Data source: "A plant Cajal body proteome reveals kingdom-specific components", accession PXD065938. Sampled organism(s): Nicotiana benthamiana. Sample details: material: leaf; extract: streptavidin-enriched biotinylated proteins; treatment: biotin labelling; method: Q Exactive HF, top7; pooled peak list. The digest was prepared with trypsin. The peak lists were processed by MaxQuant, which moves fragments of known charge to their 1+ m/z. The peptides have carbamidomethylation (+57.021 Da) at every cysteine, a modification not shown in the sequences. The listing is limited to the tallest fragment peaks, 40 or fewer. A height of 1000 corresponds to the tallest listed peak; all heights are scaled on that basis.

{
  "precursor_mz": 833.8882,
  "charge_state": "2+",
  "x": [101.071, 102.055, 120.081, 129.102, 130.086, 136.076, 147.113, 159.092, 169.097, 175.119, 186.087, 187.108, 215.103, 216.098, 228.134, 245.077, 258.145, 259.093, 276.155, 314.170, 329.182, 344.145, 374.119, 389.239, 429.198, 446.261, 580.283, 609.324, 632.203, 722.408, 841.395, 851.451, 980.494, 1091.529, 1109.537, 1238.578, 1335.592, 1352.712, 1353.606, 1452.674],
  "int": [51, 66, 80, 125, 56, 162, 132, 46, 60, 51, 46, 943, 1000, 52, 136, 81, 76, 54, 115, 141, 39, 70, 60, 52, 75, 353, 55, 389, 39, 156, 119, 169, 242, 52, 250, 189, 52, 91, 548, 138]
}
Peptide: DVVDEEEEIYGLEK [confident]
Molecular formula: C72H111N15O30
Calculated monoisotopic mass: 1665.7621 Da
Error: -0.2 ppm
Share of listed intensity explained: 87%
Backbone bonds with an ion: 12 of 13
Annotation: 102.055 imm E, 129.102 y1-H2O, 130.086 y1-NH3, 136.076 imm Y, 147.113 y1, 187.108 a2, 215.103 b2, 245.077 int(DE), 258.145 y2-H2O, 259.093 int(EE), 276.155 y2, 314.170 b3, 344.145 int(VDE), 374.119 int(DEE), 389.239 y3, 429.198 b4, 446.261 y4, 609.324 y5, 722.408 y6, 851.451 y7, 980.494 y8, 1091.529 y9-H2O, 1109.537 y9, 1238.578 y10, 1335.592 y11-H2O, 1353.606 y11, 1452.674 y12